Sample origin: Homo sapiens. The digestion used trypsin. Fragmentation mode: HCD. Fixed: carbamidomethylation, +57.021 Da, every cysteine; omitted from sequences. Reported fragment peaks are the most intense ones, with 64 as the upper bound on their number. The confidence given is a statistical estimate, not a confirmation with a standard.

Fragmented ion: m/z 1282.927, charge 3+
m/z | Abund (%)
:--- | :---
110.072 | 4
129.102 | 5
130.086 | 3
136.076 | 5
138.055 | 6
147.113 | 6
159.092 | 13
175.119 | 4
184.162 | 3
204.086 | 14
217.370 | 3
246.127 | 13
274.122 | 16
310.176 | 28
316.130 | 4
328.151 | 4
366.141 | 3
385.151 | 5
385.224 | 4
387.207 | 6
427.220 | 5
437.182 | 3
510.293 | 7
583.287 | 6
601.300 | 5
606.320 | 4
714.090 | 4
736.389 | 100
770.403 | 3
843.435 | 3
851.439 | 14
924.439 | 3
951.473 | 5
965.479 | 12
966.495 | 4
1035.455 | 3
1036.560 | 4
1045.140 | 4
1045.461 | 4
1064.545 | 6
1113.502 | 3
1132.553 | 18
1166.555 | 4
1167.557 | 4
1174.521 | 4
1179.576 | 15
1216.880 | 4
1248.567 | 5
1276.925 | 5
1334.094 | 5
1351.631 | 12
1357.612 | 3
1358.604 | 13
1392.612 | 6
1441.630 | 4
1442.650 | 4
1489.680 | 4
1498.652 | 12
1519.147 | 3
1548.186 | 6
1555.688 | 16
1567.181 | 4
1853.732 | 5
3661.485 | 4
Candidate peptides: {"VVWESLHNVDGDGNFCDSEFHLRPPSDPETVYK picked at isotope +1": 0.80, "VVWESLHNVDGDGN[Deamidated]FCDSEFHLRPPSDPETVYK": 0.10}
Deamidation and a 13C precursor both add about 1 Da.
Species: Homo sapiens
Measured neutral mass: 3845.759 Da (M+1 peak)
Fragment ions for the leading candidate:
* 110.072 = H immonium
* 129.102 = y1-18
* 130.086 = y1-17
* 136.076 = Y immonium
* 147.113 = y1
* 159.092 = W immonium
* 310.176 = y2
* 316.130 = internal WE
* 328.151 = internal PET
* 385.224 = b3
* 427.220 = internal PETV
* 510.293 = y4
* 583.287 = b5-18
* 601.300 = b5
* 736.389 = y6
* 843.435 = y14^2
* 851.439 = b7
* 951.473 = y16^2
* 965.479 = b8
* 1036.560 = a9
* 1064.545 = b9
* 1132.553 = y10
* 1179.576 = b10
* 1276.925 = precursor-17^3
* 1334.094 = y23^2
* 1351.631 = b12
* 1357.612 = b23^2
* 1555.688 = b27^2